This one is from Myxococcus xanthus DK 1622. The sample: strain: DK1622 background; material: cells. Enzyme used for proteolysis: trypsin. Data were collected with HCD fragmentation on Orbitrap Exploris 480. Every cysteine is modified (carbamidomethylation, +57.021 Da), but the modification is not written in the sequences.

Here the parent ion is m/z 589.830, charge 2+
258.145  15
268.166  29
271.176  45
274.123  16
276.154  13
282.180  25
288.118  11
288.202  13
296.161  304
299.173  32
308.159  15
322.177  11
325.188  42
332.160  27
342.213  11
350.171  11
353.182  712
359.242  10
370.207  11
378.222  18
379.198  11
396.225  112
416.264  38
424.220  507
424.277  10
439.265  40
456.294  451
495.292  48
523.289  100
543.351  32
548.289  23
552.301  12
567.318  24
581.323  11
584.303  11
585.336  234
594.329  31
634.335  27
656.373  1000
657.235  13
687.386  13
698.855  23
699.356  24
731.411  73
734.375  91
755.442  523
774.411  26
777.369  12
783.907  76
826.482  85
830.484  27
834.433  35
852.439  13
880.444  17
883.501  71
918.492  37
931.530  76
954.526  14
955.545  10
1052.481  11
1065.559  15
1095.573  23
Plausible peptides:
1. [Gln->pyro-Glu]-QIAGAVAEPALR [very high]
Modified residues: cyclisation to pyroglutamate on the N-terminus
Explained intensity: 82%
Bond coverage: 8 of 11
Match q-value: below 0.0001
Protein match: exoribonuclease II (MXAN_0024, Q1DGB6)
Location: 442-453
Identified fragments:
258.145  15 [?]
268.166  29 [a3]
271.176  45 [y2-NH3]
274.123  16 [?]
276.154  13 [?]
282.180  25 [internal PAL]
288.118  11 [?]
288.202  13 [y2]
296.161  304 [b3]
299.173  32 [internal AGAV]
308.159  15 [?]
322.177  11 [?]
325.188  42 [a4]
332.160  27 [?]
342.213  11 [y3-NH3]
350.171  11 [?]
353.182  712 [b4]
359.242  10 [y3]
370.207  11 [?]
378.222  18 [y7 2+]
379.198  11 [?]
396.225  112 [a5]
416.264  38 [?]
424.220  507 [b5]
424.277  10 [?]
439.265  40 [y4-NH3]
456.294  451 [y4]
495.292  48 [a6]
523.289  100 [b6]
543.351  32 [?]
548.289  23 [?]
552.301  12 [?]
567.318  24 [?]
581.323  11 [prec-NH3 2+]
584.303  11 [?]
585.336  234 [y5]
594.329  31 [b7]
634.335  27 [?]
656.373  1000 [y6]
657.235  13 [?]
687.386  13 [?]
698.855  23 [?]
699.356  24 [?]
731.411  73 [?]
734.375  91 [?]
755.442  523 [y7]
774.411  26 [?]
777.369  12 [?]
783.907  76 [?]
826.482  85 [y8]
830.484  27 [?]
834.433  35 [?]
852.439  13 [?]
880.444  17 [?]
883.501  71 [y9]
918.492  37 [?]
931.530  76 [?]
954.526  14 [?]
955.545  10 [?]
1052.481  11 [?]
1065.559  15 [?]
1095.573  23 [?]
Looks chimeric with: TFTVGMPVTVK/2 at m/z 590.33, with b3 350.17, y5 543.35, y7 731.41, y8 830.48, y9 931.53